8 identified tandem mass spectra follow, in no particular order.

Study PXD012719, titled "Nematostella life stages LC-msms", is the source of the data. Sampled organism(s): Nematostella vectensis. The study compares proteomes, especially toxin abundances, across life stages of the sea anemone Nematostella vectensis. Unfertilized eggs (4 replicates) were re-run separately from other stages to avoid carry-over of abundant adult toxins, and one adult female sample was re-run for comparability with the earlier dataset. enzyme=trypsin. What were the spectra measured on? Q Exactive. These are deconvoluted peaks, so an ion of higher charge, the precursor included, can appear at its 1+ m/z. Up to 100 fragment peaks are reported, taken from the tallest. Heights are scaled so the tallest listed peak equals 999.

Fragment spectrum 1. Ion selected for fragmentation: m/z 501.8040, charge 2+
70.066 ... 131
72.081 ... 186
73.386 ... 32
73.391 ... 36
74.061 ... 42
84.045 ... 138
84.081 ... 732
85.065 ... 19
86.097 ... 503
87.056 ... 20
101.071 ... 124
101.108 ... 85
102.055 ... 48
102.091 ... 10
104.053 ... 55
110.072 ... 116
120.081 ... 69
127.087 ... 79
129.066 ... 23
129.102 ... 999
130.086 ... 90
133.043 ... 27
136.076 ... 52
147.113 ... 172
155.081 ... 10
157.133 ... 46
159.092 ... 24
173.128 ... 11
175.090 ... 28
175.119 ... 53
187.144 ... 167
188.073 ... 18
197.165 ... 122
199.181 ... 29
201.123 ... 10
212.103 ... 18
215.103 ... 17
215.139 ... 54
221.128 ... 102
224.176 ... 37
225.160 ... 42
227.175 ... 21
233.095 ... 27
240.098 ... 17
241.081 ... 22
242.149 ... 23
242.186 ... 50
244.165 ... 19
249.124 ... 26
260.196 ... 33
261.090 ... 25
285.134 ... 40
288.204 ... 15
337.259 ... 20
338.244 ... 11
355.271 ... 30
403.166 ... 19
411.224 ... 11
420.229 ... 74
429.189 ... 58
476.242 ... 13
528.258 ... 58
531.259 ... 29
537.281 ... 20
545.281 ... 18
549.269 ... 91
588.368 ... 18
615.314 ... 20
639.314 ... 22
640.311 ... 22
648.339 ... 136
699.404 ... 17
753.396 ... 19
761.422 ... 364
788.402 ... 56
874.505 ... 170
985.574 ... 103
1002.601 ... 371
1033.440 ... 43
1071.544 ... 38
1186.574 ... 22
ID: KLLVEC[Carbamidomethyl]LK [99%]
Molecular formula: C45H83N11O12S
Measured neutral mass: 1001.593 Da
Interpreted peaks:
y1-H2O: 129.102
immonium K-NH3: 84.081
immonium L/I: 86.097
parent: 1002.601
y6: 761.422
immonium V: 72.081
y1: 147.113
y7: 874.505
immonium E-H2O: 84.045
y5: 648.339
y4: 549.269
y1-NH3: 130.086
a1: 101.108
y3: 420.229
b2: 242.186
immonium E: 102.055
b2-NH3: 225.160
b2-H2O: 224.176
y2: 260.196
b3: 355.271
y4-H2O: 531.259
immonium C(cam): 133.043
b3-H2O: 337.259
internal EC[Carbamidomethyl]L: 403.166
b3-NH3: 338.244

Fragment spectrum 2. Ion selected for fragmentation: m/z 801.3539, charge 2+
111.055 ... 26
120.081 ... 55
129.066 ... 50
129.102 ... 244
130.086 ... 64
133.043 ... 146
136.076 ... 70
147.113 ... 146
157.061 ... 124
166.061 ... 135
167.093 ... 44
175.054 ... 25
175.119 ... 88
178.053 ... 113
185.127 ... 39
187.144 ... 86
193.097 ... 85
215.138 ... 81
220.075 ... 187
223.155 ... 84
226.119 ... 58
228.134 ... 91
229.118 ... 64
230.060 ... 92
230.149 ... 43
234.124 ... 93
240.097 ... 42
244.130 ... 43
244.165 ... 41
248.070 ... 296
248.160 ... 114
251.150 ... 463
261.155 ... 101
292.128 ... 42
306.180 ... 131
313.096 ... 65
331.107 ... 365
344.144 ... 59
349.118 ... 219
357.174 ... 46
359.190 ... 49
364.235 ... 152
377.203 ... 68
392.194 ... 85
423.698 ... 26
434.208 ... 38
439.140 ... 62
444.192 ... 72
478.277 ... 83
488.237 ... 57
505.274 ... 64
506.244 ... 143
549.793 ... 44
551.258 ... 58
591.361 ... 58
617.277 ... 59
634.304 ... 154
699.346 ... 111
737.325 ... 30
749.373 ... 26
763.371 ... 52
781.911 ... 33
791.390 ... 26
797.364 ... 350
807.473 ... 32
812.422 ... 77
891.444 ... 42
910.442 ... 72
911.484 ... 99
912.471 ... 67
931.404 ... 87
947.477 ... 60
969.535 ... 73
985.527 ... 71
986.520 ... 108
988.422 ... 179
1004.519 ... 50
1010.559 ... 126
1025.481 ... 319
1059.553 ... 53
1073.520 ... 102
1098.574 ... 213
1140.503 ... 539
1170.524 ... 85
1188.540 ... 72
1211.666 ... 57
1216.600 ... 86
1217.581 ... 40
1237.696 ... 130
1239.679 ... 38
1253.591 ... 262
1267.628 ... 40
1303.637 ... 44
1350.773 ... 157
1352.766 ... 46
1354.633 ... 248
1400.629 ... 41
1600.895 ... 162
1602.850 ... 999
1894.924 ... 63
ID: C[Carbamidomethyl]STLDDIYQEETK [99%]
Molecular formula: C66H104N16O28S
Measured neutral mass: 1600.693 Da
Interpreted peaks:
y9: 1140.503
b3-H2O: 331.107
y6: 797.364
y8: 1025.481
b2: 248.070
y10: 1253.591
y11: 1354.633
y1-H2O: 129.102
b3: 349.118
a2: 220.075
y5: 634.304
a1: 133.043
y1: 147.113
y4: 506.244
y2: 248.160
b2-H2O: 230.060
y7: 910.442
b4-H2O: 444.192
immonium Y: 136.076
y3: 377.203
y1-NH3: 130.086
y5-NH3: 617.277
internal LDD: 344.144
y4-H2O: 488.237
y3-H2O: 359.190
y2-H2O: 230.149

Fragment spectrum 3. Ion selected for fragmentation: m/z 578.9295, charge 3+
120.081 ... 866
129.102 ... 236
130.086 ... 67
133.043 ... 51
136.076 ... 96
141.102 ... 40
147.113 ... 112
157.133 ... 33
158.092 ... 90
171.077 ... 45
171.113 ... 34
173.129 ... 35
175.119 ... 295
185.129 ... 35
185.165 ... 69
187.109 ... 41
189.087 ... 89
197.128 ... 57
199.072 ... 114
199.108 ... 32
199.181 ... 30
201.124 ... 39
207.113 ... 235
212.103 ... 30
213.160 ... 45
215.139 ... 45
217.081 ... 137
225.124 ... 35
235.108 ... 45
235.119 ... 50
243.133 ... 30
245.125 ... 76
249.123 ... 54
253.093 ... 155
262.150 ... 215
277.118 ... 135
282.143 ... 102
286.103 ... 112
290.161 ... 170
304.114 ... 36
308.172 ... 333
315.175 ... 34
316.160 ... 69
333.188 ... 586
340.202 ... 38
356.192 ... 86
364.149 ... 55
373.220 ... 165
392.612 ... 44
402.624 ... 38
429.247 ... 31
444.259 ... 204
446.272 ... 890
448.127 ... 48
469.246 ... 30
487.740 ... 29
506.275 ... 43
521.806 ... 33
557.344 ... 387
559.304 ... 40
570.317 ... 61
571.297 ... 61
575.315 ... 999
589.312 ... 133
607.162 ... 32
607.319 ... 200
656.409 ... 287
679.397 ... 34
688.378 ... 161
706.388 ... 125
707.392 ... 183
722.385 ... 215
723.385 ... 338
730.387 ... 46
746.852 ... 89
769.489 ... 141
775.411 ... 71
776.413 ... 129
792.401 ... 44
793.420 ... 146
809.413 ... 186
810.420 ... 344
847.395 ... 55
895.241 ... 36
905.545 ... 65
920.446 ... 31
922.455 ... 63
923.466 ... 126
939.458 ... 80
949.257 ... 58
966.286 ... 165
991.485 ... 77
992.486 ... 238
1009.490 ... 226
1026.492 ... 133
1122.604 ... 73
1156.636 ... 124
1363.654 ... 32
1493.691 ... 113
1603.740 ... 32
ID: NGC[Carbamidomethyl]DC[Carbamidomethyl]C[Carbamidomethyl]QALVLAPTR [90%]
Molecular formula: C68H115N23O24S3
Measured neutral mass: 1733.767 Da
Interpreted peaks:
y5: 557.344
y1: 175.119
y6: 656.409
y4: 444.259
y3: 373.220
b8: 966.286
y7: 769.489
y1-NH3: 158.092
y3-NH3: 356.192
b8-NH3: 949.257
immonium C(cam): 133.043
b7: 895.241
b5: 607.162

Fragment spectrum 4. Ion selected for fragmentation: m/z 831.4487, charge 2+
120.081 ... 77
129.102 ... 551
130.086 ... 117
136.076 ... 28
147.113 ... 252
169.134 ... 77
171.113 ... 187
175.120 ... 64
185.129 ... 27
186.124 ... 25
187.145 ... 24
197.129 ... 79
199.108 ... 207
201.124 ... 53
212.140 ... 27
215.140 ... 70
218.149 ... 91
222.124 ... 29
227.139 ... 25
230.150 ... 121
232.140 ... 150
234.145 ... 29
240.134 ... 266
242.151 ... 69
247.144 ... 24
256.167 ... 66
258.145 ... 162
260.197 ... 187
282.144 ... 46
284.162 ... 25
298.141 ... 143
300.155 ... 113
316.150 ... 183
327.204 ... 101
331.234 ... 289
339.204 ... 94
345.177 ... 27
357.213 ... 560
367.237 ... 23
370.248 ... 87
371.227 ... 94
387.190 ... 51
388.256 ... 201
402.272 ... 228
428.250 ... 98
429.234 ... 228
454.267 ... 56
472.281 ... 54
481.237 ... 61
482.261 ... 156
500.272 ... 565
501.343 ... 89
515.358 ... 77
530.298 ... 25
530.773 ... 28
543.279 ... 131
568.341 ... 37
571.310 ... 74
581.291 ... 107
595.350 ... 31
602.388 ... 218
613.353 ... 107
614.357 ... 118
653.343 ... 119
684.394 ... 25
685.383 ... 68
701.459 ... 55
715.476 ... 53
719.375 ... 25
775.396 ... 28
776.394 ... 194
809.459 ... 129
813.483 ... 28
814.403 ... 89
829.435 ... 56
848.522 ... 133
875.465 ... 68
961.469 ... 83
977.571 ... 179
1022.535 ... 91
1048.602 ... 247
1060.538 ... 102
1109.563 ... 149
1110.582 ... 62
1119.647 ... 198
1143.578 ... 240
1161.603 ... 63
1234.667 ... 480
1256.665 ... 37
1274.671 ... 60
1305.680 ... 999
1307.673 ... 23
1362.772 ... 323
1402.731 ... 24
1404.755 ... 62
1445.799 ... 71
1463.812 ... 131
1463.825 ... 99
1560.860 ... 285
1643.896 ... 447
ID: EKVPVSFVGTITGDGR [99%]
Molecular formula: C73H120N20O24
Measured neutral mass: 1660.883 Da
Interpreted peaks:
y13: 1305.680
b3: 357.213
b2-H2O: 240.134
y9-H2O++: 429.234
y8: 776.394
b2: 258.145
y2: 232.140
y11: 1109.563
a2: 230.150
y13++: 653.343
b3-H2O: 339.204
y10: 1022.535
immonium F: 120.081
y9: 875.465
y1: 175.120
y14: 1404.755
b4: 454.267
internal ITGD: 387.190
y7: 719.375
internal PVSFV: 530.298
internal PVS: 284.162

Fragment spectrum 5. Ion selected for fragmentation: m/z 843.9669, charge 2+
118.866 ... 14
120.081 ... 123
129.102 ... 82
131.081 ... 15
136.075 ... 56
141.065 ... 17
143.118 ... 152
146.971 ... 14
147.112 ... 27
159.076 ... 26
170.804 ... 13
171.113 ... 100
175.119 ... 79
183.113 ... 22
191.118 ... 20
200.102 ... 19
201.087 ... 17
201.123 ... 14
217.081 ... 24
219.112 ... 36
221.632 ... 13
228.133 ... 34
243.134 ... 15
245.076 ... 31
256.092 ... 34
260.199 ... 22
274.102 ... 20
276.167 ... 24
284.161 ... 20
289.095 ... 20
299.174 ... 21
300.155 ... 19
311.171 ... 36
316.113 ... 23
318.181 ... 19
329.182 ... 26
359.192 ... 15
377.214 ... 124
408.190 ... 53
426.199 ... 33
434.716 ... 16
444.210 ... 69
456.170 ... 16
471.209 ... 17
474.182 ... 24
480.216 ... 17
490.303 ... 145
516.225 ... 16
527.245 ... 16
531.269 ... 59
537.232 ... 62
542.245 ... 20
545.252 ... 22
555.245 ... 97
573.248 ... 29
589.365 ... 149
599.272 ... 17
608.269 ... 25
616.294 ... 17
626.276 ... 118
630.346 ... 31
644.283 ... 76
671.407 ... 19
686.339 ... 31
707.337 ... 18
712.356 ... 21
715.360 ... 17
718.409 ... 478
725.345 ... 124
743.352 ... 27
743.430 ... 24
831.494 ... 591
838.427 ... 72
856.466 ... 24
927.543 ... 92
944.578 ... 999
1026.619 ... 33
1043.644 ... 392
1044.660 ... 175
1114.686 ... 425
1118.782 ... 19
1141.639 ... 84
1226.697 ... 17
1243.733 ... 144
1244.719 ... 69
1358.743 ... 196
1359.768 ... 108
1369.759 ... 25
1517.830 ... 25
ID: GLGTDEAVLIEVLTTR [99%]
Molecular formula: C73H127N19O26
Measured neutral mass: 1685.919 Da
Interpreted peaks:
y8: 944.578
y7: 831.494
y6: 718.409
y10: 1114.686
y9: 1043.644
y12: 1358.743
a2: 143.118
y5: 589.365
y4: 490.303
y11: 1243.733
y3: 377.214
b8-H2O: 725.345
b7-H2O: 626.276
b2: 171.113
b6-H2O: 555.245
y8-NH3: 927.543
y1: 175.119
b7: 644.283
b9-H2O: 838.427
b5: 444.210
b4-H2O: 311.171
internal GTD-H2O: 256.092
b3: 228.133
y9-NH3: 1026.619
b5-H2O: 426.199
internal DE: 245.076
b6: 573.248
b8: 743.352
b4: 329.182
internal GT: 159.076
internal TD: 217.081
y2: 276.167
internal DEA: 316.113
internal GTD: 274.102
internal EAV: 300.155
a7: 616.294
internal EA: 201.087
y11-NH3: 1226.697
internal GT-H2O: 141.065
a8: 715.360
internal IE: 243.134
internal GT-CO: 131.081

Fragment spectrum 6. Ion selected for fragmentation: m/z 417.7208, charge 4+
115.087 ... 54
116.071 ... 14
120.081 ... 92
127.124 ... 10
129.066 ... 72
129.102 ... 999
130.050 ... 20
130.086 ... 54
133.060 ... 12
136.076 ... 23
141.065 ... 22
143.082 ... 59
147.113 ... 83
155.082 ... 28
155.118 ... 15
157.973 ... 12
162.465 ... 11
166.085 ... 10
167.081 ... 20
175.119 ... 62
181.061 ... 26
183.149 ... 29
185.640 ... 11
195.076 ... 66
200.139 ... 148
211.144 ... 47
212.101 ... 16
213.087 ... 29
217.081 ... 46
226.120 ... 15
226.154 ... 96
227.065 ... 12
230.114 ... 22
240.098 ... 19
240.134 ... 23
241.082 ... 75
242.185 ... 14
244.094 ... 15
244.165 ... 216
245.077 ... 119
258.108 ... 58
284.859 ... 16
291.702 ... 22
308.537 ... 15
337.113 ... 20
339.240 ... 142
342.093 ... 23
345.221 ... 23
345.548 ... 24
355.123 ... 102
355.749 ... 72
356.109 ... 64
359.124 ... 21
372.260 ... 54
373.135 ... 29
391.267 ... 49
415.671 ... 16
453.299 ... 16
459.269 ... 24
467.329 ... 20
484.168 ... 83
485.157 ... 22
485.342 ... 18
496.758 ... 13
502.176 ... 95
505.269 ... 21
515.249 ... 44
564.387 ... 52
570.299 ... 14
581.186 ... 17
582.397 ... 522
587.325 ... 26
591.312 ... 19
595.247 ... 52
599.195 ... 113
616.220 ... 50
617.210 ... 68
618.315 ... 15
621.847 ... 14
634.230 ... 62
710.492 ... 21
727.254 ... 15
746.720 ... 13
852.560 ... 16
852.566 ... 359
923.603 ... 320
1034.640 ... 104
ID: QEDEDQAAAKPLKPK [99%]
Molecular formula: C71H118N20O26
Measured neutral mass: 1666.854 Da
Interpreted peaks:
y1-H2O: 129.102
y5: 582.397
y8: 852.566
y9: 923.603
y2: 244.165
internal AK: 200.139
internal KPL: 339.240
internal ED: 245.077
b5-H2O: 599.195
y10-NH3: 1034.640
b3-H2O: 355.123
y2-H2O: 226.154
b4: 502.176
b4-H2O: 484.168
y1: 147.113
b2-NH3: 241.082
y6++: 355.749
b5: 617.210
b3-NH3: 356.109
internal AA: 143.082
b2: 258.108
internal AA-CO: 115.087
y3: 372.260
y1-NH3: 130.086
y7++: 391.267
internal PL: 211.144
internal ED-CO: 217.081
b3: 373.135
internal PL-CO: 183.149
a2: 230.114
y5++: 291.702
y6: 710.492
b2-H2O: 240.098
y4: 485.342
y8+++: 284.859
internal DQ: 244.094
y9+++: 308.537
b6-H2O: 727.254
internal LK: 242.185
internal ED-H2O: 227.065

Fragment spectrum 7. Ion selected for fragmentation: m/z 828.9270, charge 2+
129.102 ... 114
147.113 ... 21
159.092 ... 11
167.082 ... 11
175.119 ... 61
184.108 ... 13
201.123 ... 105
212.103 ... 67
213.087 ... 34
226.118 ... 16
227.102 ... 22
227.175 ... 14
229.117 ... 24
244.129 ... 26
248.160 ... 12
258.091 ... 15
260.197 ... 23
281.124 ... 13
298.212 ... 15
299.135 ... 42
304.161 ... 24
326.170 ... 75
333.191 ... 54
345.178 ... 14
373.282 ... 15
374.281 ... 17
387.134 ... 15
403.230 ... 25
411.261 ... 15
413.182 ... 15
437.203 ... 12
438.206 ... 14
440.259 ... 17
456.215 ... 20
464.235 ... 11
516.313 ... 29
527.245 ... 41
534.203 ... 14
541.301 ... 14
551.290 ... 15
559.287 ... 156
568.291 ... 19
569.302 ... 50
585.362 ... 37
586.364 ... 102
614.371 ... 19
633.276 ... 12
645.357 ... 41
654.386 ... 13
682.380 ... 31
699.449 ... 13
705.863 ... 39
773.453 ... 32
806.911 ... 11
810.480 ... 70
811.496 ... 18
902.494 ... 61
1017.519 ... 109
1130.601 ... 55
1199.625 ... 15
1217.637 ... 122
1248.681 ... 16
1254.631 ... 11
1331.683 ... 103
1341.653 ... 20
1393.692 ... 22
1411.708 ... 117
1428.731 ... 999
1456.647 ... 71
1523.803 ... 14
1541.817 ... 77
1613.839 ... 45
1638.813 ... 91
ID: DLPNSLDEKELVER [99%]
Molecular formula: C70H117N19O27
Measured neutral mass: 1655.839 Da
Interpreted peaks:
y12: 1428.731
y10: 1217.637
y12-NH3: 1411.708
y8: 1017.519
a2: 201.123
y11: 1331.683
y13: 1541.817
b3: 326.170
internal PN: 212.103
y1: 175.119
y7: 902.494
y9: 1130.601
internal PNS: 299.135
b5: 527.245
y5: 645.357
y12-H2O++: 705.863
y6: 773.453
y4: 516.313
y3: 403.230
b2: 229.117
y2: 304.161
y10-H2O: 1199.625
y13-H2O: 1523.803
internal PN-CO: 184.108
internal PNS-H2O: 281.124
b11: 1254.631

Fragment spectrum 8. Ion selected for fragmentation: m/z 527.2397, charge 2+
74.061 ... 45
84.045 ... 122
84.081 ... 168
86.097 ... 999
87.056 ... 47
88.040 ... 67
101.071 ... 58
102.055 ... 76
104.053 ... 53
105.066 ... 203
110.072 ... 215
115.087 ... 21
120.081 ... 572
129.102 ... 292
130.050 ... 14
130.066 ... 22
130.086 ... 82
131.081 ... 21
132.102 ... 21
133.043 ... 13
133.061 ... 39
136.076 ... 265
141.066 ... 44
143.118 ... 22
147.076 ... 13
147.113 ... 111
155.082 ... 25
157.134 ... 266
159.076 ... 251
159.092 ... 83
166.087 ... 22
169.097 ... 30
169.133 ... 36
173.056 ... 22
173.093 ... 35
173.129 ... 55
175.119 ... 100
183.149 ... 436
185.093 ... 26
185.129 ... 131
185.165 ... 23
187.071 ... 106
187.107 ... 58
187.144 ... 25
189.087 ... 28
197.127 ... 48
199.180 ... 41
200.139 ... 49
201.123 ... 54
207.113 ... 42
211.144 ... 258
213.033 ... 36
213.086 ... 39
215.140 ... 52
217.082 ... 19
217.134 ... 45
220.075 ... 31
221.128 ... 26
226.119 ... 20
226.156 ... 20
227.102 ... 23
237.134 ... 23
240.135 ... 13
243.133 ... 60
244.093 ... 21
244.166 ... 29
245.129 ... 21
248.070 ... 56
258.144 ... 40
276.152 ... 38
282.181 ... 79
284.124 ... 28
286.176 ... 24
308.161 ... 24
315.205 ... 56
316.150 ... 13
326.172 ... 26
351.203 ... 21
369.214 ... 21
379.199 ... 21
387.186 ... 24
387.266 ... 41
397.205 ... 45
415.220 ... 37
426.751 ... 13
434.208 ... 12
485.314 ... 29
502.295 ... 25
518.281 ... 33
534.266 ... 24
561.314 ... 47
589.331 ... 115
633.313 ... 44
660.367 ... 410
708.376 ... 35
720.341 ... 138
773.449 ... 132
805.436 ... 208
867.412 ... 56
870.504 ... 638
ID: DAFSDLEEK [99%]
Molecular formula: C45H68N10O19
Measured neutral mass: 1052.465 Da
Interpreted peaks:
immonium L/I: 86.097
immonium F: 120.081
y1-H2O: 129.102
a2: 159.076
immonium K-NH3: 84.081
y6: 720.341
immonium E-H2O: 84.045
y1: 147.113
b2: 187.071
y1-NH3: 130.086
immonium E: 102.055
a1: 88.040
y7: 867.412
y5: 633.313
y2-H2O: 258.144
y2: 276.152
y4: 518.281
y3-H2O: 387.186
internal SDL: 316.150
y7++: 434.208